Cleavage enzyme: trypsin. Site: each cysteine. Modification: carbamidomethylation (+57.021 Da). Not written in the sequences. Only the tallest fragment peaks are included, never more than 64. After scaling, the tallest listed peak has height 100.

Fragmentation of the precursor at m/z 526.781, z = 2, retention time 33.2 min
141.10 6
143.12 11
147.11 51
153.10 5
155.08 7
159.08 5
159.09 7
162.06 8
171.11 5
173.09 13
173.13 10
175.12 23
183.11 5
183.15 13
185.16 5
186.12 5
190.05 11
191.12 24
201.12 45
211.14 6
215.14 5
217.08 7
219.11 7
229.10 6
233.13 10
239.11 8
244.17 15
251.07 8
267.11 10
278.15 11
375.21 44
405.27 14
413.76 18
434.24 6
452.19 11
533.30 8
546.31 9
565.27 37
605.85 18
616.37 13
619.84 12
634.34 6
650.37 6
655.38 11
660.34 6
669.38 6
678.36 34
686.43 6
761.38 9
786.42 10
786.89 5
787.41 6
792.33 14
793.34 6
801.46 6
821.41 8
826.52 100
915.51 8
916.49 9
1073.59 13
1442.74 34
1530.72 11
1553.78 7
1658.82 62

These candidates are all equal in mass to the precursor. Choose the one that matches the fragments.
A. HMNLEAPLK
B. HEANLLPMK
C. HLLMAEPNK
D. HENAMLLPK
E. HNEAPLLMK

B, i.e. HEANLLPMK.

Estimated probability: 0.99
Assigned peaks: y1 147.11, y2 278.15, y3 375.21, y8 915.51, b2 267.11, b4 452.19, b5 565.27, b6 678.36, b6-18 660.34, a2 239.11